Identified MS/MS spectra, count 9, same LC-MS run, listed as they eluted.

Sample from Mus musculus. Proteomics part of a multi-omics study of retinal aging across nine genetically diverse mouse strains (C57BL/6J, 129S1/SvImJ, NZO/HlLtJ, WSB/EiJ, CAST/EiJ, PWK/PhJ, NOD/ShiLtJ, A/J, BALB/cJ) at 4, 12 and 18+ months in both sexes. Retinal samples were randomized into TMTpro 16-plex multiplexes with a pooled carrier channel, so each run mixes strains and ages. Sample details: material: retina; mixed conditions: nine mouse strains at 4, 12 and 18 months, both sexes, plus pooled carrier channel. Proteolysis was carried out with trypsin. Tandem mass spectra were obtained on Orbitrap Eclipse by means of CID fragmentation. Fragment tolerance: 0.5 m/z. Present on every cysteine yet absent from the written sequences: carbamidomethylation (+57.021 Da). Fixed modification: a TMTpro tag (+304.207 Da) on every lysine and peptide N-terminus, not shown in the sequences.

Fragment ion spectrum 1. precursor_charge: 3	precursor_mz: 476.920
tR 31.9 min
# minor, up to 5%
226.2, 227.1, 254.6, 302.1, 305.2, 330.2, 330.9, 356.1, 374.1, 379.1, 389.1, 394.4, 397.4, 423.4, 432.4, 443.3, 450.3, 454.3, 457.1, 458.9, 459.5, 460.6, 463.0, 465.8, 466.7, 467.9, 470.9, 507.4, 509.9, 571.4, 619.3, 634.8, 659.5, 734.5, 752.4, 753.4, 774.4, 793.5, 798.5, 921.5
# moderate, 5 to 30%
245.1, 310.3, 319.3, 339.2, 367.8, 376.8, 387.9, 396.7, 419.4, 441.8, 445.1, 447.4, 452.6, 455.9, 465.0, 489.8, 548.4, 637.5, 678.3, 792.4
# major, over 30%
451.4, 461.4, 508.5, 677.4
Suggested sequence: NEEDEGK (confidence 99%)
Theoretical neutral mass: 1427.7389 Da
Backbone bonds with an ion: 6 of 6
Order taken from the database: none
Identified fragments: y3 2+ at 319.3 | y4-H2O 2+ at 367.8 | y4 2+ at 376.8 | b4-H2O 2+ at 387.9 | b4 2+ at 396.7 | b1 at 419.4 | y5-H2O 2+ at 432.4 | y1 at 451.4 | b5 2+ at 461.4 | b6 2+ at 489.8 | y2 at 508.5 | b2 at 548.4 | y3 at 637.5 | b3-H2O at 659.5 | b3 at 677.4 | b3 isotope at 678.3 | b4-H2O at 774.4 | b4 at 792.4 | b4 isotope at 793.5

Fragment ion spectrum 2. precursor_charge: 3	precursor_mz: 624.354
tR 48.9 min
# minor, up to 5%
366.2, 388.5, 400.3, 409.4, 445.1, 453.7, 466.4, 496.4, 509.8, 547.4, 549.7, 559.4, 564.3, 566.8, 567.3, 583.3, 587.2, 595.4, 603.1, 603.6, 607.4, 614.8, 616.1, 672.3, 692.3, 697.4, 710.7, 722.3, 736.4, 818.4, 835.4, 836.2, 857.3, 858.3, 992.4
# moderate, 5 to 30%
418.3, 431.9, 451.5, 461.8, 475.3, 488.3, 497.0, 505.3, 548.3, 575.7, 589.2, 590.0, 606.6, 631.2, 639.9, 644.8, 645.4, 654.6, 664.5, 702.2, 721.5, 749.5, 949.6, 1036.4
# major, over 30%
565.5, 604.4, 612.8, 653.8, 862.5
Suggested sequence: TATNGISSNGVNK (confidence 99%)
Theoretical neutral mass: 1870.0405 Da
Backbone bonds with an ion: 8 of 12
Order taken from the database: T1-G5
Identified fragments: b6 2+ at 431.9 | y1 at 451.5 | y6 2+ at 461.8 | b7 2+ at 475.3 | y7 2+ at 505.3 | y2-H2O at 547.4 | y2 at 565.5 | b10 2+ at 604.4 | b11 2+ at 653.8 | y3 at 664.5 | b12-H2O 2+ at 702.2 | y4 at 721.5 | b5 at 749.5 | y5 at 835.4 | b6 at 862.5 | b7 at 949.6

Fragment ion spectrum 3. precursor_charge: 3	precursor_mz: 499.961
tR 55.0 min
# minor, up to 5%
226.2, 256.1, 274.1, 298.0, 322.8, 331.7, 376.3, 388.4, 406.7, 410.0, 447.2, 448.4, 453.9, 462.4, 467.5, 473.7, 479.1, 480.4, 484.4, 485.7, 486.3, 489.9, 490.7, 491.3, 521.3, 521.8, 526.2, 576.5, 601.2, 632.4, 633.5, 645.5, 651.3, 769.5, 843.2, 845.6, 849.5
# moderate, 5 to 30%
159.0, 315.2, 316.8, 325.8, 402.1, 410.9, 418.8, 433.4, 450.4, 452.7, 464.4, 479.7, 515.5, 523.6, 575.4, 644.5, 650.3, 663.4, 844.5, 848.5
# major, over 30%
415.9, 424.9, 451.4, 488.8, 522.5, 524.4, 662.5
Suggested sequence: AAGASWQAK (confidence 99%)
Theoretical neutral mass: 1496.8597 Da
Backbone bonds with an ion: 6 of 8
Order taken from the database: A2-A4
Identified fragments: W immonium at 159.0 | y3 2+ at 325.8 | b1 at 376.3 | b6-H2O 2+ at 415.9 | y4 2+ at 418.8 | b6 2+ at 424.9 | y1-H2O at 433.4 | y1 at 451.4 | y5 2+ at 462.4 | b7 2+ at 488.8 | b8-H2O 2+ at 515.5 | y2 at 522.5 | y2 isotope at 523.6 | b8 2+ at 524.4 | b4 at 575.4 | b4 isotope at 576.5 | y3-NH3 at 633.5 | b5-H2O at 644.5 | b5-H2O isotope at 645.5 | y3 at 650.3 | y3 isotope at 651.3 | b5 at 662.5 | b5 isotope at 663.4 | b6 at 848.5 | b6 isotope at 849.5

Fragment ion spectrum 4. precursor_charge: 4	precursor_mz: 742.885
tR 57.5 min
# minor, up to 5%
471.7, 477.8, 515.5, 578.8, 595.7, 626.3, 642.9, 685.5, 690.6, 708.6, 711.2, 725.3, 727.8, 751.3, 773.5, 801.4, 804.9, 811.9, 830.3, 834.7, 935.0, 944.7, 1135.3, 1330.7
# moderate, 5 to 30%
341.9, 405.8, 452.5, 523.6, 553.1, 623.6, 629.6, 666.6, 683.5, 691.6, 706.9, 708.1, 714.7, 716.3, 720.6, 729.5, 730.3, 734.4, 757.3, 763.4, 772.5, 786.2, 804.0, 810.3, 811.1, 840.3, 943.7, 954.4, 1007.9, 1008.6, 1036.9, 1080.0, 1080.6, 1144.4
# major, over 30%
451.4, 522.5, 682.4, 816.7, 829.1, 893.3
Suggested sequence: SSEDKQEMLQTEGSQCAK (confidence 99%)
Theoretical neutral mass: 2967.5099 Da
Backbone bonds with an ion: 11 of 17
Order taken from the database: S1-E7
Identified fragments: y3 2+ at 341.9 | y4 2+ at 405.8 | y1 at 451.4 | y1 isotope at 452.5 | y6 2+ at 477.8 | y2 at 522.5 | y2 isotope at 523.6 | y3 at 682.4 | y3 isotope at 683.5 | b7 2+ at 706.9 | b8 2+ at 772.5 | y4 at 810.3 | y4 isotope at 811.1 | b9 2+ at 829.1 | b10 2+ at 893.3 | b11 2+ at 943.7 | y6 at 954.4 | b12 2+ at 1007.9 | b13 2+ at 1036.9 | b14 2+ at 1080.0 | b15 2+ at 1144.4

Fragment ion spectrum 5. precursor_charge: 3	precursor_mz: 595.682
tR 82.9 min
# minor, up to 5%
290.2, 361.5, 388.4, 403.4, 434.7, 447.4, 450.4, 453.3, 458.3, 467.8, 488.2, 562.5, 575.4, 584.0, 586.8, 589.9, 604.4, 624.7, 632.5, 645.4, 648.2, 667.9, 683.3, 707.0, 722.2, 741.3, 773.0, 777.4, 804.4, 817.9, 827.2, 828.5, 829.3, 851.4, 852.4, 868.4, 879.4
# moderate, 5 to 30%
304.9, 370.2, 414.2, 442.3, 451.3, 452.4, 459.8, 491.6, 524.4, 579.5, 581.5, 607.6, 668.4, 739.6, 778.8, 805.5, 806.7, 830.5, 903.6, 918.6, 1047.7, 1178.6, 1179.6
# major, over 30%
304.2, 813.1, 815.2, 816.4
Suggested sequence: WTWTIADKR (confidence 90%)
Theoretical neutral mass: 1784.0230 Da
Backbone bonds with an ion: 3 of 8
Order taken from the database: T2-W3, T4-D7, K8-R9
Identified fragments: y2 2+ at 304.2 | b1 at 491.6 | y2 at 607.6 | y8 2+ at 648.2 | b3 at 778.8 | b7 at 1178.6 | b7 isotope at 1179.6

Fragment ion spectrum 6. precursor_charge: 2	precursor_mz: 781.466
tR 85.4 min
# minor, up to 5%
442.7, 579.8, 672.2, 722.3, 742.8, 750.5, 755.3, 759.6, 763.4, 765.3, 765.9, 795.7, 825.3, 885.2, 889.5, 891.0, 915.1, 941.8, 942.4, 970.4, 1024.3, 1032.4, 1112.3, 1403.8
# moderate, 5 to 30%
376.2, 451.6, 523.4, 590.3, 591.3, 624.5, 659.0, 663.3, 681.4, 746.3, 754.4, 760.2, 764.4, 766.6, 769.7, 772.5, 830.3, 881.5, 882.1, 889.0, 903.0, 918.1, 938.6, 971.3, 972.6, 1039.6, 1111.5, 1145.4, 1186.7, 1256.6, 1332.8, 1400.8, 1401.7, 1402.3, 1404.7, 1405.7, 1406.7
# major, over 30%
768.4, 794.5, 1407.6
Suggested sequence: AFTGLPGYK (confidence 99%)
Theoretical neutral mass: 1560.9161 Da
Backbone bonds with an ion: 5 of 8
Order taken from the database: P6-K9
Identified fragments: b1 at 376.2 | b2 at 523.4 | b3 at 624.5 | b4-H2O at 663.3 | b4 at 681.4 | y4-H2O at 750.5 | y4 at 768.4 | precursor-H2O 2+ at 772.5 | b5 at 794.5 | y5 at 881.5 | y6 at 938.6 | y7 at 1039.6 | y8 at 1186.7

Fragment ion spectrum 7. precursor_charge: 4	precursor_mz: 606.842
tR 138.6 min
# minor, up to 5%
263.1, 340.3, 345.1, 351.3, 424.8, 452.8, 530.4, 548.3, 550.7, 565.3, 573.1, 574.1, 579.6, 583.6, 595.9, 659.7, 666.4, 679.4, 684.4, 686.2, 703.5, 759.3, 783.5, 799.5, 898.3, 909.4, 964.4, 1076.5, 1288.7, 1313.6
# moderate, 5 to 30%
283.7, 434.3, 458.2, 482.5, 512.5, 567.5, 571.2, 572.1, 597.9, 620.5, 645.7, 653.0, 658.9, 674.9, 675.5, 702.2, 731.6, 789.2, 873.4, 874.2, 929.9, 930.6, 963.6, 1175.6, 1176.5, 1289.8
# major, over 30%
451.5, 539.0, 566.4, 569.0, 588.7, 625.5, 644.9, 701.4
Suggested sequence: EPGLFDLVIINDDLDK (confidence 99%)
Theoretical neutral mass: 2423.3445 Da
Backbone bonds with an ion: 11 of 15
Order taken from the database: P2-F5
Identified fragments: y2 2+ at 283.7 | y3 2+ at 340.3 | b1 at 434.3 | y1 at 451.5 | b6 2+ at 482.5 | y6 2+ at 512.5 | b7 2+ at 539.0 | y2-H2O at 548.3 | y2 at 566.4 | y2 isotope at 567.5 | y7 2+ at 569.0 | b8 2+ at 588.7 | y8 2+ at 625.5 | b9 2+ at 644.9 | y9 2+ at 674.9 | y3 at 679.4 | b4 or b10 2+ at 701.4 | y10 2+ at 731.6 | y11 2+ at 789.2 | b13 2+ at 873.4 | y5 at 909.4 | b6 at 963.6 | b6 isotope at 964.4 | b7 at 1076.5 | b8 at 1175.6 | b9 at 1288.7

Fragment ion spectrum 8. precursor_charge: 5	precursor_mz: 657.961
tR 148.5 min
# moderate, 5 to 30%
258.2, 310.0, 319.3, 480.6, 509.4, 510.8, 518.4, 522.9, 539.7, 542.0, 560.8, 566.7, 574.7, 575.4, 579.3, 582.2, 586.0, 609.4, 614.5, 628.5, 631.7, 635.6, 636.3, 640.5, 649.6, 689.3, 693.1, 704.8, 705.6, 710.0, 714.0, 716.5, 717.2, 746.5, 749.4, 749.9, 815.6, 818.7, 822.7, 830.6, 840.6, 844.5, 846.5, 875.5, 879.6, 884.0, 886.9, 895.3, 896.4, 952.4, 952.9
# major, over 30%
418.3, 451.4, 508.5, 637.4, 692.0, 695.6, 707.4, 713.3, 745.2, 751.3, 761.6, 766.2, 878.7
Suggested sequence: IPVTDEEQTNVPYIYAIGDILEGK (confidence 90%)
Theoretical neutral mass: 3284.7677 Da
Backbone bonds with an ion: 8 of 23
Order taken from the database: P2-V3, T4-V11, P12-I14, Y15-I17, G18-L21
Identified fragments: y3 2+ at 319.3 | b1 at 418.3 | y1 at 451.4 | y2 at 508.5 | y2 isotope at 509.4 | y7 2+ at 518.4 | b3 at 614.5 | y3 at 637.4 | y10 2+ at 692.0 | y13 2+ at 878.7

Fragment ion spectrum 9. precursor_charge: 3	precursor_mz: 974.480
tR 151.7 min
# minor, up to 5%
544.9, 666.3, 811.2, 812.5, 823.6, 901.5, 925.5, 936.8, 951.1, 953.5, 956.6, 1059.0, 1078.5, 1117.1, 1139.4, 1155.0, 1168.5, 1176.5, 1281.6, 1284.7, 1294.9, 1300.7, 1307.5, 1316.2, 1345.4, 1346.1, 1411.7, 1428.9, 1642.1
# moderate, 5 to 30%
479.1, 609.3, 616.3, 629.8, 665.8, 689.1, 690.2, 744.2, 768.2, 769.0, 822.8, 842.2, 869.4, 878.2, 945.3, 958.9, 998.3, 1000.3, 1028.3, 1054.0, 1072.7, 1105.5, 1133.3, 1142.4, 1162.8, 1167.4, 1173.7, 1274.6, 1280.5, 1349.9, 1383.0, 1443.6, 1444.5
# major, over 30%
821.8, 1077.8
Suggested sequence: NPVESIANEAVNVLWNVCECSGR (confidence 90%)
Theoretical neutral mass: 2920.4132 Da
Backbone bonds with an ion: 6 of 22
Order taken from the database: N1-V11, N12-V13, W15-N16, C18-E19, C20-R23
Identified fragments: y4 at 479.1 | y6 at 768.2 | y6 isotope at 769.0 | b13 2+ at 821.8 | b14 2+ at 878.2 | y16-H2O 2+ or y16-NH3 2+ at 945.3 | b16 2+ at 1028.3 | b17 2+ at 1077.8 | y9 at 1167.4 | y9 isotope at 1168.5 | y10 at 1280.5 | y10 isotope at 1281.6 | b11 at 1428.9